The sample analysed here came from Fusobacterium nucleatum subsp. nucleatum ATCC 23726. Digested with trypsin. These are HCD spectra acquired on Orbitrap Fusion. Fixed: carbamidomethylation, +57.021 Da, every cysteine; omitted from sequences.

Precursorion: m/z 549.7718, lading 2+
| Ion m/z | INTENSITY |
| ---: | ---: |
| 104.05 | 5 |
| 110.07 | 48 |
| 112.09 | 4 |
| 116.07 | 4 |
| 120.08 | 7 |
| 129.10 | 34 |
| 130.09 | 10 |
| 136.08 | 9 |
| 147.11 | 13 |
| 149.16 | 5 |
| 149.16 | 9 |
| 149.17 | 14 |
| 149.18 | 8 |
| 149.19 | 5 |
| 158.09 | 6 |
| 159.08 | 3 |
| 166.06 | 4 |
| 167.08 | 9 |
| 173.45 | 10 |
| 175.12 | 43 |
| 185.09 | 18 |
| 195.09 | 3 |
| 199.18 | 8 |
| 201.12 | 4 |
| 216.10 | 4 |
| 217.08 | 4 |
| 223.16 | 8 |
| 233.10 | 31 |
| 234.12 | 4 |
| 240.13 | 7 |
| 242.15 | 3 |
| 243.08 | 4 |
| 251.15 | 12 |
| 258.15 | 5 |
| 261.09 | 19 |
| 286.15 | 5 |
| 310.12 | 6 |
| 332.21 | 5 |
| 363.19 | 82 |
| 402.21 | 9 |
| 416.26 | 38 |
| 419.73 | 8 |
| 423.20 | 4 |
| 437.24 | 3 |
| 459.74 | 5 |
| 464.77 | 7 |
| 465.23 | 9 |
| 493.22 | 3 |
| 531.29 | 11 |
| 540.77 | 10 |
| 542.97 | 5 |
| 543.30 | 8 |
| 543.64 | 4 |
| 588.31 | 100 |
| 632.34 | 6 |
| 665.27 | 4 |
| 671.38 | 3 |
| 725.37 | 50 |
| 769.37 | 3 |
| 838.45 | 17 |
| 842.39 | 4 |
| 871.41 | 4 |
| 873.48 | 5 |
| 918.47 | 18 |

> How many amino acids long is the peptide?
The peptide has 9 residues.

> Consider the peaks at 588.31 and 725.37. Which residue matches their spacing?
The separation is 137.06, consistent with histidine (H) at residue mass 137.06.

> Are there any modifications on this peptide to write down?
None to report.

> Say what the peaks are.
imm M: 104.05
imm H: 110.07
imm R-NH3: 112.09
y1-NH3: 158.09
y1: 175.12
HG internal: 195.09
LH-CO internal: 223.16
a2: 233.10
LQ internal: 242.15
b2-H2O: 243.08
LH internal: 251.15
b2: 261.09
y2-NH3: 286.15
HGD internal: 310.12
y6^2: 363.19
y3: 416.26
y7^2: 419.73
LHGD internal: 423.20
b4-H2O: 493.22
y4: 531.29
precursor-H2O^2: 540.77
y5: 588.31
b6-H2O: 665.27
y6: 725.37
y7: 838.45

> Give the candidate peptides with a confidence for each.
EMLHGDLQR
Probability correct: 0.99

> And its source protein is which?
Peptidase, M23 family (HMPREF0397_1428, D5RDZ3), residues 153 to 161.

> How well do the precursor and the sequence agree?
That is an error of +0.2 ppm, since the calculated m/z is 549.7717.